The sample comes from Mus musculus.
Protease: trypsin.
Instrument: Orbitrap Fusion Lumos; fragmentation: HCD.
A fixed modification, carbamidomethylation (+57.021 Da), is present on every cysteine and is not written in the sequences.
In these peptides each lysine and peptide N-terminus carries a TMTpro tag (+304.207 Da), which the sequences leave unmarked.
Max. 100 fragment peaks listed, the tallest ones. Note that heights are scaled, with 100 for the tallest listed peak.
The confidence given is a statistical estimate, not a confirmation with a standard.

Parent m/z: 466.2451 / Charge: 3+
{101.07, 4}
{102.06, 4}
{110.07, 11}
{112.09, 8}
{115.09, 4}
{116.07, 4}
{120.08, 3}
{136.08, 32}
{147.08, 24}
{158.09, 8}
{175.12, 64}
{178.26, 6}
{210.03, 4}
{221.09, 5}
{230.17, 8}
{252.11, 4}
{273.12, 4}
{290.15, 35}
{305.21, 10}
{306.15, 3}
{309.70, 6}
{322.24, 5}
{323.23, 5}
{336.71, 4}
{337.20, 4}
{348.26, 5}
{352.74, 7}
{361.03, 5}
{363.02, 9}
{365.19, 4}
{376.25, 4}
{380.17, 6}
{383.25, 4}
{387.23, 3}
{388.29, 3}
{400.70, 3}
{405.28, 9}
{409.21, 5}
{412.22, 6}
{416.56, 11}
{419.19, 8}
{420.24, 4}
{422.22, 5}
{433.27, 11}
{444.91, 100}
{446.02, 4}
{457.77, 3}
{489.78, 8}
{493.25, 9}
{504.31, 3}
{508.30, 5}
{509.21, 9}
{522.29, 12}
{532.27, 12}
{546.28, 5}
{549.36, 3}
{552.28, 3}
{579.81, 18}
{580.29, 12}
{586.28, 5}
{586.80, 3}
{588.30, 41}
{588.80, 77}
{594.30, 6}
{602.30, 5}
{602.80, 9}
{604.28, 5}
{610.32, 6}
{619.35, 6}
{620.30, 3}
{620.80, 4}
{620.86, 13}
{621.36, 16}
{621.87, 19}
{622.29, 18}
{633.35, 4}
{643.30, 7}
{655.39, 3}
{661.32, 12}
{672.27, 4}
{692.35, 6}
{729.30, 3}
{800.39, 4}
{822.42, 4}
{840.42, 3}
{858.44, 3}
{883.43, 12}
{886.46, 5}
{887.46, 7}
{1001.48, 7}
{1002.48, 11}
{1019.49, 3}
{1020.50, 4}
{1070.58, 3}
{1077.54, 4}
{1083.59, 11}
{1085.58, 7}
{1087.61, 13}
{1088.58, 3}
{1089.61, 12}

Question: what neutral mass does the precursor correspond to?
1395.713 Da, the result of (m/z minus 1.00728) times 3.

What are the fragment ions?
y1 175.12; y2 290.15; y3 419.19; y4 532.27; y5 661.32; y6++ 409.21; b1 433.27; b5++ 489.78; y1-NH3 158.09; y2-NH3 273.12; y5-H2O 643.30; y6-NH3 800.39; y6-NH3++ 400.70; b7-H2O++ 602.80; a1 405.28; precursor-CH4SO+++ 444.91; imm Q 101.07; imm E 102.06; imm R-NH3 112.09; tag ion 305.21

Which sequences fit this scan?
QM(ox)RELEDR
Confidence: very high, 99%
Alternative assignments: nothing close

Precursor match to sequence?
The calculated m/z comes out at 466.2440, for an error of +2.4 ppm.

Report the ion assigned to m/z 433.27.
m/z 433.27 is labelled b1, which refers to the first residue (Q), charge 1+.

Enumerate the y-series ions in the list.
y1, y2, y3, y4, y5 and y6.